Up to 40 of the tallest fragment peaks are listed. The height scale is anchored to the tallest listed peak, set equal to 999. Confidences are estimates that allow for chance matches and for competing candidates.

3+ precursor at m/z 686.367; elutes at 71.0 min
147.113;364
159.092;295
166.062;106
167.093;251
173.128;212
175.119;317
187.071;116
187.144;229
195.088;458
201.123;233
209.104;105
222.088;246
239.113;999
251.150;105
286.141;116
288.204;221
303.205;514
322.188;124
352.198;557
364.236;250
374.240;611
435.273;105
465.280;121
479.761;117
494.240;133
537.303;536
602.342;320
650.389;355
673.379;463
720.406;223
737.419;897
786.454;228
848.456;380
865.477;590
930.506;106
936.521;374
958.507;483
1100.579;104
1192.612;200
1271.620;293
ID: THLLHAIGDYAQSLYAGVK (0.99)
PTMs: none
Calculated mass: 2056.0742 Da
Explained intensity: 77%
Backbone bonds with an ion: 15 of 18
Protein match: Chromosomal replication initiator protein DnaA (dnaA, A0ACD4B6B5)
Location: 173-191
Stretches of unproven order: T1-H2, G8-D9, G17-V18
Peak annotations: y1 147.113, internal-SL-CO 173.128, internal-SL 201.123, internal-HA 209.104, b2 239.113, internal-HL 251.150, internal-IGD 286.141, y3 303.205, internal-LHA 322.188, b3 352.198, internal-HLL 364.236, y4 374.240, internal-LLHA 435.273, b4 465.280, b9^2+ 479.761, y5 537.303, b5 602.342, y6 650.389, b6 673.379, y7 737.419, b7 786.454, y8-NH3 848.456, y8 865.477, y9 936.521, b9 958.507, b11 1192.612, y12 1271.620

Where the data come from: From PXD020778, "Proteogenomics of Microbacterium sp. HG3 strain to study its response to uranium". Derived from Microbacterium sp. Recorded for this sample: strain: HG3. The proteins were cleaved with trypsin. Measurements were performed with Q Exactive HF as the instrument.